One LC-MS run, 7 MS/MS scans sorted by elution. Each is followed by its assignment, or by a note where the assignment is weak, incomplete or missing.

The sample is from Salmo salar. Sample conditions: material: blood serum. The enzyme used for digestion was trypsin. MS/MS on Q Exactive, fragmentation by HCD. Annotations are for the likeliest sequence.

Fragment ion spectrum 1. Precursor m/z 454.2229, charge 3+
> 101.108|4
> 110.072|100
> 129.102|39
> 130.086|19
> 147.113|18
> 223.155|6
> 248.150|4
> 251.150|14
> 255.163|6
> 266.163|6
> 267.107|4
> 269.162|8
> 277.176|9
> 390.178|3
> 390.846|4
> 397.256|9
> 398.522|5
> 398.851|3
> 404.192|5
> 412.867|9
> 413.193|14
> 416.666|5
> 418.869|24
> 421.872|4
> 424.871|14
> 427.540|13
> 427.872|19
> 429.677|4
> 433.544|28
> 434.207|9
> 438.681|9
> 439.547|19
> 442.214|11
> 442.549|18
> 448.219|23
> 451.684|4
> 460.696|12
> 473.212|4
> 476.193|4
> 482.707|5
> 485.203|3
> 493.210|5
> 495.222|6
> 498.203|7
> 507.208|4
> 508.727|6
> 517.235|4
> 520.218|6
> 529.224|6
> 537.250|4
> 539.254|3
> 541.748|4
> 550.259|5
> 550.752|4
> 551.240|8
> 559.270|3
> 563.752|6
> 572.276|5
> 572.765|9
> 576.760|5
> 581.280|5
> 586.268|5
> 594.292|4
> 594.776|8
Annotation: no assignments
Best match: no peptide assigned

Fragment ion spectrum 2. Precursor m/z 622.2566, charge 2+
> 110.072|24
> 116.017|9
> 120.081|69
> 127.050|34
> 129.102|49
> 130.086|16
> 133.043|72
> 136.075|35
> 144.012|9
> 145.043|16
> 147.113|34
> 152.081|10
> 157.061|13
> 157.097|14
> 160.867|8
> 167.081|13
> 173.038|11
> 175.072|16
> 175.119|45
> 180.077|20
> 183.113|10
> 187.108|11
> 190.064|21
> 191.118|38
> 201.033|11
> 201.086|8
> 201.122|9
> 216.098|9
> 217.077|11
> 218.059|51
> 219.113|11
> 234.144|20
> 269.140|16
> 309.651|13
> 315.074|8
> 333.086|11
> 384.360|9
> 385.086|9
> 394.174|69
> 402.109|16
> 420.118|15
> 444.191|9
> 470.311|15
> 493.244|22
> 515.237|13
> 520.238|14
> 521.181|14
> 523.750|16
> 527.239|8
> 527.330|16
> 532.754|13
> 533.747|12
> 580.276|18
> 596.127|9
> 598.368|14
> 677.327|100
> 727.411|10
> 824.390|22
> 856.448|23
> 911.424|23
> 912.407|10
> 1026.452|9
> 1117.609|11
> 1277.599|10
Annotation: 147.113 y1 +K; 234.144 y2 +S; 394.174 y3 +C(+57.02); 493.244 y4 +V; 580.276 y5 +S; 677.327 y6 +P; 824.390 y7 +F; 911.424 y8 +S; 1026.452 y9 +N(+0.98); 218.059 b2 +C(+57.02)G; 333.086 b3 +N(+0.98); 420.118 b4 +S; 129.102 y1-H2O; 130.086 y1-NH3; 315.074 b3-H2O; 402.109 b4-H2O; 133.043 a1; 190.064 a2; 187.108 SV internal; 444.191 PSVC(+57.02) internal; 120.081 imm(F)
Best match: C(+57.02)GN(+0.98)SFPSVC(+57.02)SK
Assignment confidence: secure
Elemental formula: C50H78N14O19S2 | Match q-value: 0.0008

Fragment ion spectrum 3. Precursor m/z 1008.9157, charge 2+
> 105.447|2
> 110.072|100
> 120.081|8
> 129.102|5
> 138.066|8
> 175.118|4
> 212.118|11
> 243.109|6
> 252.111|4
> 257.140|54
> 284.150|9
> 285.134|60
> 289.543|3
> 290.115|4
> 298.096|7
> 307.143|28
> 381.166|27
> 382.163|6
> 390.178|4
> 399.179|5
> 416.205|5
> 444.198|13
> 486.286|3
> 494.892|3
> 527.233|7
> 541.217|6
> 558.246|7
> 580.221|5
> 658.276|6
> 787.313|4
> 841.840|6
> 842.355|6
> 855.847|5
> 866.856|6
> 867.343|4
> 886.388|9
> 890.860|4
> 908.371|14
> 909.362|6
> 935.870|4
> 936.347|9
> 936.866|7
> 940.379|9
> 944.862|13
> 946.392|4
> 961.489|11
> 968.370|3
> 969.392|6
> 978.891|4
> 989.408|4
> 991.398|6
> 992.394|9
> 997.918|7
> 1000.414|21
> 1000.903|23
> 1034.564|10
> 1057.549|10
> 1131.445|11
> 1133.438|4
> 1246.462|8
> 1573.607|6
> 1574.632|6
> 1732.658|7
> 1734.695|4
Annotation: 307.143 y2 +C(+57.02)K; 444.198 y3 +H; 558.246 y4 +N; 867.343 y7 +SAE(+21.98); 968.370 y8 +T; 1131.445 y9 +Y; 1246.462 y10 +D; 866.856 y14²⁺; 940.379 y15²⁺ +F; 285.134 b2 +HF; 399.179 b3 +N; 527.233 b4 +Q; 658.276 b5 +M; 886.388 b7 +LD; 1573.607 b13; 787.313 b13²⁺; 855.847 b14²⁺ +H; 935.870 b15²⁺ +C(+57.02); 129.102 y1-H2O; 290.115 y2-NH3; 541.217 y4-NH3; 381.166 b3-H2O; 257.140 a2; 1000.414 prec-NH3²⁺; 243.109 NQ internal; 298.096 HC(+57.02) internal; 390.178 FNQ internal; 110.072 imm(H); 120.081 imm(F)
Best match: HFNQMLDYTSAENHC(+57.02)K and a sodium ion in place of a proton (+21.982 Da), position not fixed by the fragments
Assignment confidence: probable
Protein: Lectin (LOC106597314, A0A1S3QVR5)

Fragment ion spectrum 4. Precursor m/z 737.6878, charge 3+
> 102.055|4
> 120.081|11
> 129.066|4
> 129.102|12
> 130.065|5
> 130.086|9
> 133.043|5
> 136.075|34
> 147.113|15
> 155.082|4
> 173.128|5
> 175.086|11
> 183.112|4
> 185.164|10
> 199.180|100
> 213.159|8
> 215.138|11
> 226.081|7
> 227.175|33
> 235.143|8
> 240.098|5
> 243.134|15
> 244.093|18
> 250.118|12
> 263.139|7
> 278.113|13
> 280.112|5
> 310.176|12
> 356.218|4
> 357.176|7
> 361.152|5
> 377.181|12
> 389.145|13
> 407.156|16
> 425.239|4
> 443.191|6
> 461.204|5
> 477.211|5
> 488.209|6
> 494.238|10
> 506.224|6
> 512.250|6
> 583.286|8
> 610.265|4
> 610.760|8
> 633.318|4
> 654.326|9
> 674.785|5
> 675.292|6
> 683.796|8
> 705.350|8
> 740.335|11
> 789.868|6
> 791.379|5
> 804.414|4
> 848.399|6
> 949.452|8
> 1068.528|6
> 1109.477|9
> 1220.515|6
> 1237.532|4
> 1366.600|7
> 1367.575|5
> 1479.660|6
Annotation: 147.113 y1 +K; 310.176 y2 +Y; 512.250 y3 +W(+15.99); 583.286 y4 +A; 654.326 y5 +A; 791.379 y6 +H; 848.399 y7 +G; 949.452 y8 +T; 1109.477 y9 +C(+57.02); 1237.532 y10 +Q; 1366.600 y11 +E; 683.796 y11²⁺; 1479.660 y12 +I; 740.335 y12²⁺; 789.868 y13²⁺ +V; 227.175 b2 +LL; 356.218 b3 +E; 633.318 b5 +NY; 129.102 y1-H2O; 130.086 y1-NH3; 494.238 y3-H2O; 1220.515 y10-NH3; 610.265 y10-H2O²⁺; 610.760 y10-NH3²⁺; 674.785 y11-H2O²⁺; 675.292 y11-NH3²⁺; 199.180 a2; 185.164 VI-CO internal; 213.159 VI internal; 215.138 LE-CO internal; 226.081 EN-H2O internal; 235.143 YV-CO internal; 243.134 LE internal; 244.093 EN internal; 250.118 NY-CO internal; 263.139 YV internal; 278.113 NY internal; 357.176 LEN internal; 377.181 NYV internal; 389.145 ENY-H2O internal; 407.156 ENY internal; 506.224 ENYV internal; 102.055 imm(E); 133.043 imm(C(cam)); 136.075 imm(Y)
Best match: LLENYVIEQC(+57.02)TGHAAW(+15.99)YK
Assignment confidence: probable
Elemental formula: C100H147N25O30S | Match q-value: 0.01 | Protein: Lectin (LOC106597314, A0A1S3QVR5)

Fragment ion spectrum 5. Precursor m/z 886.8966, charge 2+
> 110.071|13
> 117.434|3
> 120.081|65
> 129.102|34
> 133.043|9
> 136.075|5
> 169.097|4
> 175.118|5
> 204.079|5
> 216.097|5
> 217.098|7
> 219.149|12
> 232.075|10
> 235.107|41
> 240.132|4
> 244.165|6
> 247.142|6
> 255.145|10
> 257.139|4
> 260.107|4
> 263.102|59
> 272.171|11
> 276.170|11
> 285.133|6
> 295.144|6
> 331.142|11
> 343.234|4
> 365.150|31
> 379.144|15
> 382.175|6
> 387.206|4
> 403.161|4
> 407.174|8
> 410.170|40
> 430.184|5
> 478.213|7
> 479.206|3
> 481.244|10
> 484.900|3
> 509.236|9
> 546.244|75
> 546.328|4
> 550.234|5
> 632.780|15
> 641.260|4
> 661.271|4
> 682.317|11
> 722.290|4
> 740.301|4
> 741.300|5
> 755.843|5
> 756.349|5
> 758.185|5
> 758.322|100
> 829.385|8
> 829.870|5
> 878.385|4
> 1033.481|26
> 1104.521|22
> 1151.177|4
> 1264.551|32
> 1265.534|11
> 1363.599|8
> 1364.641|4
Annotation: 175.118 y1 +R; 272.171 y2 +P; 546.244 y5 +GGC(+57.02); 661.271 y6 +D; 758.322 y7 +P; 1033.481 y9 +FK; 1104.521 y10 +A; 1264.551 y11 +C(+57.02); 632.780 y11²⁺; 682.317 y12²⁺ +V; 755.843 y13²⁺ +F; 829.385 y14²⁺ +F; 263.102 b2 +N(+0.98)F; 410.170 b3 +F; 509.236 b4 +V; 740.301 b6 +C(+57.02)A; 255.145 y2-NH3; 741.300 y7-NH3; 722.290 b6-H2O; 235.107 a2; 382.175 a3; 481.244 a4; 878.385 prec-NH3²⁺; 204.079 C(+57.02)A-CO internal; 219.149 FV-CO internal; 232.075 C(+57.02)A internal; 247.142 FV internal; 260.107 VC(+57.02) internal; 276.170 FK internal; 295.144 FF internal; 331.142 VC(+57.02)A internal; 379.144 C(+57.02)AF internal; 407.174 FVC(+57.02) internal; 478.213 FVC(+57.02)A internal; 120.081 imm(F); 133.043 imm(C(cam)); 756.349 y13²⁺ isotope
Best match: N(+0.98)FFVC(+57.02)AFKPDGGC(+57.02)PR
Assignment confidence: secure
Elemental formula: C79H113N21O22S2 | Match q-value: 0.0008 | Protein: Lectin (LOC106597314, A0A1S3QVR5)

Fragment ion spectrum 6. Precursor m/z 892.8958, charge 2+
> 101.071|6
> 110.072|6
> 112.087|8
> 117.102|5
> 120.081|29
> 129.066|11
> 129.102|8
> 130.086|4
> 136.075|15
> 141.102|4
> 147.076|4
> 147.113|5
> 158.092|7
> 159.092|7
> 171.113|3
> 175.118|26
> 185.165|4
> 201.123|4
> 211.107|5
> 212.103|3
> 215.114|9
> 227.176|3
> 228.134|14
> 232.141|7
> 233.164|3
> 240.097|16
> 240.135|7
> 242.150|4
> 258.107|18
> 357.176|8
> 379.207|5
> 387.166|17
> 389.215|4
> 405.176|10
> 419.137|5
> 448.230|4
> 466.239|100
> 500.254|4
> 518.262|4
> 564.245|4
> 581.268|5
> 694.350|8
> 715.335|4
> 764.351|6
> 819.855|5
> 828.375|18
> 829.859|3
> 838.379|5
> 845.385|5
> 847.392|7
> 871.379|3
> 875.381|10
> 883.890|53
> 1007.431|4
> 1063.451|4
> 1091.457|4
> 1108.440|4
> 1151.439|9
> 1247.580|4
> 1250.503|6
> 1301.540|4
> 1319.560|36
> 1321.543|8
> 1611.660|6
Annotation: 175.118 y1 +R; 232.141 y2 +G; 379.207 y3 +F; 466.239 y4 +S; 581.268 y5 +D; 694.350 y6 +I; 845.385 y7 +E(+21.98); 764.351 y12²⁺; 828.375 y13²⁺ +Q; 258.107 b2 +EQ; 405.176 b3 +F; 518.262 b4 +L; 1091.457 b8; 1319.560 b10 +ID; 158.092 y1-NH3; 215.114 y2-NH3; 448.230 y4-H2O; 564.245 y5-NH3; 1151.439 y9-NH3; 1250.503 y10-NH3; 819.855 y13-NH3²⁺; 240.097 b2-H2O; 387.166 b3-H2O; 500.254 b4-H2O; 1301.540 b10-H2O; 1063.451 a8; 883.890 prec-H2O²⁺; 101.071 imm(Q); 112.087 imm(R-NH3); 120.081 imm(F); 136.075 imm(Y)
Best match: EQFLVYC(+57.02)EIDSFGR with a sodium ion in place of a proton (+21.982 Da) (unlocalised)
Assignment confidence: probable

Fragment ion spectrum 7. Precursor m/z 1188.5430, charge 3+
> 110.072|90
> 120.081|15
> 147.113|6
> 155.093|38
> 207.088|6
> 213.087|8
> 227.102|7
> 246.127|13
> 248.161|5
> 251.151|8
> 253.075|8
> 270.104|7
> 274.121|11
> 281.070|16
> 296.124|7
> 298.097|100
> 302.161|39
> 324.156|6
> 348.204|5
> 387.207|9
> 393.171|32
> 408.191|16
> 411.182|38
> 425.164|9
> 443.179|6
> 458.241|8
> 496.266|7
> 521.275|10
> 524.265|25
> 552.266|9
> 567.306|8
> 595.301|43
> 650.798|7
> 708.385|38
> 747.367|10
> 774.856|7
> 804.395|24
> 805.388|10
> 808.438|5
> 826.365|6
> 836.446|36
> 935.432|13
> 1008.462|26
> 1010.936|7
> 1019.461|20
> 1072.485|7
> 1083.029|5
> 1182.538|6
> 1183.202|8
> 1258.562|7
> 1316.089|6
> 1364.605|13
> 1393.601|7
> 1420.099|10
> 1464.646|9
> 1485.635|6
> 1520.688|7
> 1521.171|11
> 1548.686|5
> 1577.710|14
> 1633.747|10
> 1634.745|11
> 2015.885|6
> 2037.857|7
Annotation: 147.113 y1 +K; 248.161 y2 +T; 408.191 y3 +C(+57.02); 521.275 y4 +L; 747.367 y6 +PE; 804.395 y7 +G; 935.432 y8 +M; 1072.485 y9 +H; 1393.601 y12 +SSF; 1464.646 y13 +A; 2015.885 y18; 1008.462 y18²⁺; 1258.562 y22²⁺; 1316.089 y23²⁺ +D; 1364.605 y24²⁺ +P; 1520.688 y27²⁺ +AIQ; 1633.747 y29²⁺ +IL; 298.097 b2 +HC(+57.02); 411.182 b3 +I; 524.265 b4 +L; 595.301 b5 +A; 708.385 b6 +I; 836.446 b7 +Q; 650.798 b11²⁺; 1548.686 b13 +FT; 774.856 b13²⁺; 1420.099 y25-NH3²⁺; 393.171 b3-H2O; 458.241 b8-H2O²⁺; 270.104 a2; 496.266 a4; 567.306 a5; 1182.538 prec-H2O³⁺; 213.087 PD internal; 227.102 PE internal; 246.127 C(+57.02)I-CO internal; 274.121 C(+57.02)I internal; 324.156 PPE internal; 387.207 C(+57.02)IL internal; 552.266 PPELD internal; 110.072 imm(H); 120.081 imm(F)
Best match: HC(+57.02)ILAIQPDTEFTPPELDASSFHMGPELC(+57.02)TK plus a sodium ion in place of a proton (+21.982 Da), site not determined
Assignment confidence: probable